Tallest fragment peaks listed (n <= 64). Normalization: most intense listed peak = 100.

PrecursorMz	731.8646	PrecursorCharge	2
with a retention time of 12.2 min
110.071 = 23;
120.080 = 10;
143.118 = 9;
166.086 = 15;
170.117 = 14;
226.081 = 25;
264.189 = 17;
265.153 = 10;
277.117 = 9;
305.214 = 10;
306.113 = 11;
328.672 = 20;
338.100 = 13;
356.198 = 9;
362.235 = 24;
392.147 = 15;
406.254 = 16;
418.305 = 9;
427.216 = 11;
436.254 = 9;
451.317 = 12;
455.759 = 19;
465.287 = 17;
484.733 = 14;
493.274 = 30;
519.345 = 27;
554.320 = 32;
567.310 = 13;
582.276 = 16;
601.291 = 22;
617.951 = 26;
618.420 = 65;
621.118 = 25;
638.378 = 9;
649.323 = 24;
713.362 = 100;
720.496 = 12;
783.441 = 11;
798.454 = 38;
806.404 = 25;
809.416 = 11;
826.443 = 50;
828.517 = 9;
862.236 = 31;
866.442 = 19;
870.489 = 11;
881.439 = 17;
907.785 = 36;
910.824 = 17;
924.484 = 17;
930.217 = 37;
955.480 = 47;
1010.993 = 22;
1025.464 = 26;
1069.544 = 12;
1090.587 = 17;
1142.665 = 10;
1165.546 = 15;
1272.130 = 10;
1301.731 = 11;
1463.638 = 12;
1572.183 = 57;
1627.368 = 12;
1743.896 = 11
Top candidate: [TMTpro]-GMYGIENEVF
Reliability: near certain
Could also be: n/a
Precursor mass error: +0.8 ppm; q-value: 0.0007; Species: Homo sapiens; Precursor neutral mass: 1461.715 Da; Order not shown by the fragments: Y3-G4, N7-E8
Fragment matches: 120.080 immonium F; 166.086 y1; 265.153 y2; 305.214 tag ion; 362.235 b1; 493.274 b2; 713.362 b4; 826.443 b5; 955.480 b6

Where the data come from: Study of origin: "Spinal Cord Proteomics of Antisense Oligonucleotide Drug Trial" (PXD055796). The sample was sourced from Homo sapiens. The sample: run type: fraction series; material: spinal cord tissue; extract: high-pH reversed-phase peptide fraction; fraction: 58. Peptides were generated by digestion with trypsin. Note that the data were acquired on Orbitrap Astral with HCD fragmentation.